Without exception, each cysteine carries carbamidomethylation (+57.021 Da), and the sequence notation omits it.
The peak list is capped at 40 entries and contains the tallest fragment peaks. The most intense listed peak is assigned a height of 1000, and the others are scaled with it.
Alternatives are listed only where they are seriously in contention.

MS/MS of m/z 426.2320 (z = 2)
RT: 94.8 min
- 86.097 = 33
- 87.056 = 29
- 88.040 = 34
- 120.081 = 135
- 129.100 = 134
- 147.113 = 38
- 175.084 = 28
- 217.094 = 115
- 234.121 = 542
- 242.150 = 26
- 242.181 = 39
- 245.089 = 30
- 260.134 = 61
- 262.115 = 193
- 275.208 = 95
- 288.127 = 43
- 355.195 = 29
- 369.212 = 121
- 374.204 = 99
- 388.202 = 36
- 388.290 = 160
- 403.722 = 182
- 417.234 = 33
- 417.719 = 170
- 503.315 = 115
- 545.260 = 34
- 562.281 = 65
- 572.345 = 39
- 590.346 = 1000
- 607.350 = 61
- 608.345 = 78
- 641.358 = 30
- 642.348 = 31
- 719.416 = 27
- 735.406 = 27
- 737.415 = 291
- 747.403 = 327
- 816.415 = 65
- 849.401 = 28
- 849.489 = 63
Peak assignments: y1 +K 147.113, y2 +K 275.208, y3 +I 388.290, y4 +D 503.315, y5 +S 590.346, y6 +F 737.415, y6 2+ 369.212, b2 +NF 262.115, y1-H2O 129.100, y5-H2O 572.345, y6-H2O 719.416, b2-NH3 245.089, a1 87.056, a2 234.121, precursor-H2O 2+ 417.234, precursor-NH3 2+ 417.719, immonium L/I 86.097, immonium D 88.040, immonium F 120.081
Sequences that fit:
1. NFSDIKK (70%)
2. NFSDLKK (25%)
These differ only by I and L, which have the same mass.

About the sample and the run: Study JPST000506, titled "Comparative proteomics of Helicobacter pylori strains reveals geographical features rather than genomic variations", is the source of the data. Experimental condition: organism: Helicobacter pylori. Peptides were generated by digestion with trypsin.